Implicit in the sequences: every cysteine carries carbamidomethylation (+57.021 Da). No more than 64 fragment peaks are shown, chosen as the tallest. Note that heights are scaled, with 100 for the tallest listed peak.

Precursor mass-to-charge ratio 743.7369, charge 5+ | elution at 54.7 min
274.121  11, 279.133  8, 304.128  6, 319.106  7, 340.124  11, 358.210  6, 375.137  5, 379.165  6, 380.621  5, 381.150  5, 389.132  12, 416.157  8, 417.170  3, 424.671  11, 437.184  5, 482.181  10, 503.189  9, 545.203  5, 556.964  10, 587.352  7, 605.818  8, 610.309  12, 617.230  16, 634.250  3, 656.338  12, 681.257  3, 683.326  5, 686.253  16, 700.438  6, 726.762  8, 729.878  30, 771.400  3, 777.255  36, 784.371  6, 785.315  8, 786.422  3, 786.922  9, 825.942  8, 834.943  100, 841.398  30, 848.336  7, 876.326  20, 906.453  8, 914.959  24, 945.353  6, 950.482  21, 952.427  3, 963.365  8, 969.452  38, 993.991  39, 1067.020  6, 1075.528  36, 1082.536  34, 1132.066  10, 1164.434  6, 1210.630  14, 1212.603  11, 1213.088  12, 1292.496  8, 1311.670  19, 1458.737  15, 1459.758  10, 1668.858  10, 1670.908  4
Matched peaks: 683.326 = y5; 784.371 = y6; 841.398 = y7; 969.452 = y8; 1082.536 = y9; 1210.630 = y10; 605.818 = y10^2; 1311.670 = y11; 656.338 = y11^2; 1458.737 = y12; 729.878 = y12^2; 786.422 = y13^2; 1668.858 = y14; 834.943 = y14^2; 556.964 = y14^3; 914.959 = y15^2; 610.309 = y15^3; 950.482 = y16^2; 993.991 = y17^2; 1075.528 = y18^2; 1132.066 = y19^2; 340.124 = b3; 503.189 = b4; 617.230 = b5; 777.255 = b6; 389.132 = b6^2; 876.326 = b7; 963.365 = b8; 482.181 = b8^2; 1164.434 = b11; 1292.496 = b12; 726.762 = b13^2; 952.427 = y8-17; 825.942 = y14-18^2; 906.453 = y15-17^2; 1067.020 = y18-17^2; 380.621 = b6-17^2; 945.353 = b8-18; 545.203 = b10-18^2; 848.336 = a7; 274.121 = int. CL; 319.106 = int. SAC; 358.210 = int. PIF; 416.157 = int. DHY; 437.184 = int. CLY; 587.352 = int. PIFTK; 700.438 = int. PIFTKI
Peptide call: SDHYNCVSSGGQCLYSACPIFTKIQGTCYRGK (0.99)
Modifications: only the fixed ones
Molecular formula: C157H240N46O51S4
Theoretical neutral mass: 3713.6483 Da
Precursor mass error: -0.1 ppm
From protein: Beta-defensin 1 (DEFB1, P60022)
Organism: Homo sapiens

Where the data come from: Organism(s): Homo sapiens. Sample details: material: urine; method: MStern blot, Q Exactive, 75 min gradient, DDA. Proteins were proteolysed with trypsin. Spectra were acquired by HCD fragmentation.